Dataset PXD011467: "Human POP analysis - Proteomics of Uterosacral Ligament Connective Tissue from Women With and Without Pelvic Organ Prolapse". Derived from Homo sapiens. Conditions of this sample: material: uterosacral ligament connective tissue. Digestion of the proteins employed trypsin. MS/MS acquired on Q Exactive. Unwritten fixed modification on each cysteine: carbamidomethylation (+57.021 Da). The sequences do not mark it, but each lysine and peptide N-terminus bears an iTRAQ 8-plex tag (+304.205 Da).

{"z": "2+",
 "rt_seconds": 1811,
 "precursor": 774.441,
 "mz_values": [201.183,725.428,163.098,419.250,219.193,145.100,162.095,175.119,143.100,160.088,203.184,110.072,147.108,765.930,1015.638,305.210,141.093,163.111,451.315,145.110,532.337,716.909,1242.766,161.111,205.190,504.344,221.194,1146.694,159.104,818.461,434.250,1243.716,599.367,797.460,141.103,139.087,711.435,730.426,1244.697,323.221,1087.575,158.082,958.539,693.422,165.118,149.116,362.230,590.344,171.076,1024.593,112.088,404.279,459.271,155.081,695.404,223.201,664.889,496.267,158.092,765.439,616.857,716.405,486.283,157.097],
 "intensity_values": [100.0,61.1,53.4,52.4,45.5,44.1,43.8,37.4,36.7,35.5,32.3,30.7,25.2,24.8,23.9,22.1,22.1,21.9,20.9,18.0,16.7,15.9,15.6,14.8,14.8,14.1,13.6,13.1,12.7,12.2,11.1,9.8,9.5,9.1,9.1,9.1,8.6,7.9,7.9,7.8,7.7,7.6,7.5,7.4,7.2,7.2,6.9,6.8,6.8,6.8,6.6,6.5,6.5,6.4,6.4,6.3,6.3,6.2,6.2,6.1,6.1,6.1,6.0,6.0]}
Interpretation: RQ(deam)VEVLTNQR (uncertain, 60%)
Measured neutral mass: 1546.867 Da
Peaks accounted for: 175.119 y1, 730.426 y6, 958.539 y8, 1087.575 y9, 818.461 b4, 459.271 b5^2, 158.092 y1-NH3, 765.439 p-H2O^2, 765.930 p-NH3^2, 112.088 imm(R-NH3)